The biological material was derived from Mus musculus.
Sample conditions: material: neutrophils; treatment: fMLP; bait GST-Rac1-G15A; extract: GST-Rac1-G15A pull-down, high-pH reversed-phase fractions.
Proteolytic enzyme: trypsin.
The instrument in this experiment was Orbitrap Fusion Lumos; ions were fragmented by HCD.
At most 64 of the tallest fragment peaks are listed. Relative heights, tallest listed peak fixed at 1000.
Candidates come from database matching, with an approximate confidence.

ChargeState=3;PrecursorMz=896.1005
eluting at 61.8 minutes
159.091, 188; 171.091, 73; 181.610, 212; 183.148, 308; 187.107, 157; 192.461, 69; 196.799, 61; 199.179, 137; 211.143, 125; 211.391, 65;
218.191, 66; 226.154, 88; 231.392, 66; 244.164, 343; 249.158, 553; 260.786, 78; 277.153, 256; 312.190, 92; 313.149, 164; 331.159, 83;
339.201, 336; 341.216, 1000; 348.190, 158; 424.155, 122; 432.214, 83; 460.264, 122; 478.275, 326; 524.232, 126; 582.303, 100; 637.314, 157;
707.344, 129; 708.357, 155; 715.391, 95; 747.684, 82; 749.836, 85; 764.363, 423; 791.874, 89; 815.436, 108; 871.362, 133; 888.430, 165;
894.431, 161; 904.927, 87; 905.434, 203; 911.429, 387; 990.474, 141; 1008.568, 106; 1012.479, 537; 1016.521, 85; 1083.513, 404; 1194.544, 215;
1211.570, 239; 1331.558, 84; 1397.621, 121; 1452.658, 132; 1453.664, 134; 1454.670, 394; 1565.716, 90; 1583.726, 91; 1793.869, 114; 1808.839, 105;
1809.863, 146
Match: SSK(cm)YIAWPLQGWQATFGGGDHPPK
Est. probability: 70%
Alternative assignments: anything else [30%]
Measured neutral mass: 2685.280 Da
Peak assignments: 244.16 is y2+ | 341.22 is y3+ | 478.28 is y4+ | 707.34 is y7+ | 764.36 is y8+ | 911.43 is y9+ | 1012.48 is y10+ | 1083.51 is y11+ | 1211.57 is y12+ | 1454.67 is y14+ | 791.87 is y15++ | 524.23 is b4+ | 637.31 is b5+ | 708.36 is b6+ | 894.43 is b7+ | 888.43 is b15++ | 990.47 is b17++ | 226.15 is y2-H2O+ | 460.26 is y4-H2O+ | 1194.54 is y12-NH3+ | 1565.72 is y15-NH3+ | 183.15 is int PL-CO | 211.14 is int PL | 249.16 is int YI-CO | 277.15 is int YI | 339.20 is int PLQ | 348.19 is int YIA | 582.30 is int PLQGW | 159.09 is Imm-W